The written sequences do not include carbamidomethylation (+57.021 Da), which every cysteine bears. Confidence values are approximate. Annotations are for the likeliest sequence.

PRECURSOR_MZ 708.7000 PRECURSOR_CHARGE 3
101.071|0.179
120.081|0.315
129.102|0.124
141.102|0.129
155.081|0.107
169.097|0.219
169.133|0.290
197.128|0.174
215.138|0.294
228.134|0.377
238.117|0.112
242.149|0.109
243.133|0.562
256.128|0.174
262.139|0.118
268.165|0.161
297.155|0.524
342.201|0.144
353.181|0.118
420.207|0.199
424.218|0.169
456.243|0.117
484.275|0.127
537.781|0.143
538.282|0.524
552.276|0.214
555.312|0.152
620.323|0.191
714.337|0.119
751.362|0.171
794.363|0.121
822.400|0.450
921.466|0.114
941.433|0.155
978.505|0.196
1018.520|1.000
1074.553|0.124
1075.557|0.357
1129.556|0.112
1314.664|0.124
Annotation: 262.139 = y2+ +DK, 420.207 = y4+ +SA, 620.323 = y6+ +SL, 751.362 = y7+ +M, 822.400 = y8+ +A, 921.466 = y9+ +V, 1018.520 = y10+ +P, 1314.664 = y13+ +PAQ, 243.133 = b2+ +LE, 342.201 = b3+ +V, 484.275 = b5+ +AA, 555.312 = b6+ +A, 129.102 = y1-H2O+, 1129.556 = y11-NH3+, 215.138 = a2+, 141.102 = internal AP-CO, 155.081 = internal PG, 169.097 = internal AP, 169.133 = internal PV-CO, 197.128 = internal PV, 238.117 = internal PGT-H2O, 242.149 = internal VAA, 256.128 = internal PGT, 268.165 = internal PVA, 297.155 = internal PAQ, 353.181 = internal PGTP, 424.218 = internal PGTPA, 552.276 = internal PGTPAQ, 101.071 = immonium Q
ID: LEVAAAPGTPAQPVAMSLSADK
Assignment confidence: very high
Modified residues: none | Elemental formula: C92H154N24O31S | Precursor mass error: -7.1 ppm | Cleavages seen: 12 of 21 | Protein: COMM domain-containing protein 4 (COMMD4, Q9H0A8) | Species: Homo sapiens | Measured neutral mass: 2123.078 Da

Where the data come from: Organism: Homo sapiens. Experimental condition: strain: HEK293; material: cells; extract: total proteome; method: SILAC labelling; fraction: 05. Digestion of the proteins employed trypsin. These are HCD spectra.